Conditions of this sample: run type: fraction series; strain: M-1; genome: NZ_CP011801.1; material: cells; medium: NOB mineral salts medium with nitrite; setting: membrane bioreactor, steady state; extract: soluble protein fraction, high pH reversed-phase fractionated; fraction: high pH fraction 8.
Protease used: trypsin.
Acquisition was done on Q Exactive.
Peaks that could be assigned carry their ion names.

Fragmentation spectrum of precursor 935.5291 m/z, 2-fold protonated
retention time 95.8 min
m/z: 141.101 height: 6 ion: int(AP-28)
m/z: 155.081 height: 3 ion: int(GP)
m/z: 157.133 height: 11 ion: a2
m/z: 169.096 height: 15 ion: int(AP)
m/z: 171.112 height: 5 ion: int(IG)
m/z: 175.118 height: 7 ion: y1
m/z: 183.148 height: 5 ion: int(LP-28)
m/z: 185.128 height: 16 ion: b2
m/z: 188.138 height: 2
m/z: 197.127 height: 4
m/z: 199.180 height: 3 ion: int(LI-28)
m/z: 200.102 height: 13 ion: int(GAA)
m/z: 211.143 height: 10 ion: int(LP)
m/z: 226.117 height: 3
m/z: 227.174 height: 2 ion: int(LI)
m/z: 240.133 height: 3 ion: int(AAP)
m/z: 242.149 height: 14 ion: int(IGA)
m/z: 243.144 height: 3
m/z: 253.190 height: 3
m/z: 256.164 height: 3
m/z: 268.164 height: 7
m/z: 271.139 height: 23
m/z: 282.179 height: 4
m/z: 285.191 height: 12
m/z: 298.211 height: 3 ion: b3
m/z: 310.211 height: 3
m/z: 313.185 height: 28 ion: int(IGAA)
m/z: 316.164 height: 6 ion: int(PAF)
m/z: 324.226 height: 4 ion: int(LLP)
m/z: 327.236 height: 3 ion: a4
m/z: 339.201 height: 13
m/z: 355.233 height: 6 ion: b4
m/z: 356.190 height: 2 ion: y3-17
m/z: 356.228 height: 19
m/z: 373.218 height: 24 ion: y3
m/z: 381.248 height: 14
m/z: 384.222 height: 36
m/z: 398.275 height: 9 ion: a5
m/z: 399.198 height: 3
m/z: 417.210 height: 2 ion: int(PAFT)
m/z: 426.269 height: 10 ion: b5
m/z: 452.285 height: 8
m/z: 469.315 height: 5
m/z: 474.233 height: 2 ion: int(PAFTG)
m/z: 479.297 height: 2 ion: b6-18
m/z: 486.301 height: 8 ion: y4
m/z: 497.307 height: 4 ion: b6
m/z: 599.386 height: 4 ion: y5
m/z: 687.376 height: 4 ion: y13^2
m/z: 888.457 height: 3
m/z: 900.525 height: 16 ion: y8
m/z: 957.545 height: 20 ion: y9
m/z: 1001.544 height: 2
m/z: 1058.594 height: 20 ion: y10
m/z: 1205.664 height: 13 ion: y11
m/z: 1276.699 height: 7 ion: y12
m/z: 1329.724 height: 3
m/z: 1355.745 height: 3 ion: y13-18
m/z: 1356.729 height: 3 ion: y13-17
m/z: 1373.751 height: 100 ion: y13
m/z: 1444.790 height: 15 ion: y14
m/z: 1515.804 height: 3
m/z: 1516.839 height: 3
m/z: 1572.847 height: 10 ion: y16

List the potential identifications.
ALIGAAPAFTGPGFLLPTR (prob. 0.99)